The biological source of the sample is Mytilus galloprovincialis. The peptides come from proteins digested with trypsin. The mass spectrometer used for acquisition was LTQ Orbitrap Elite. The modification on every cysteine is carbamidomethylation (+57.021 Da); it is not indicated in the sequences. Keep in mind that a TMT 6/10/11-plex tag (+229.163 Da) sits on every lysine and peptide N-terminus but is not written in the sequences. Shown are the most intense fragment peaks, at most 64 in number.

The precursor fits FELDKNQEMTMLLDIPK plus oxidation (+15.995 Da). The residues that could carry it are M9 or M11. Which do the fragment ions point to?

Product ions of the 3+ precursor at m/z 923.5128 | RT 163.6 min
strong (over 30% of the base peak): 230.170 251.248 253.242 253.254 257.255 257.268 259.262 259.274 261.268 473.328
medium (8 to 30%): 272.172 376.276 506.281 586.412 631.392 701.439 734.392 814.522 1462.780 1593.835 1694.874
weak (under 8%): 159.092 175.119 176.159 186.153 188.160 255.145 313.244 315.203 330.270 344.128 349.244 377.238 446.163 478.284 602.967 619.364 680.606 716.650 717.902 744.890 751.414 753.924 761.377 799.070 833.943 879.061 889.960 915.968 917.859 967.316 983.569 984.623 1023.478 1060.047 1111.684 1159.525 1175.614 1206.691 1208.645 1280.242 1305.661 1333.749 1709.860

Site: M11. Peptide: FELDKNQEMTM(+15.99)LLDIPK. Checked against b9 at 1593.835 and b10 at 1694.874: M11 fits, no fit for M9.

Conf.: high, 98%
Peak identities: cleaved tag = 230.170; a1 = 349.244; y1 = 376.276; b1 = 377.238; y2 = 473.328; a2 = 478.284; b2 = 506.281; y3 = 586.412; b3 = 619.364; y4 = 701.439; b4 = 734.392; y5 = 814.522; y8-CH4SO = 1111.684; b7 = 1333.749; b8 = 1462.780; b9 = 1593.835; b10 = 1694.874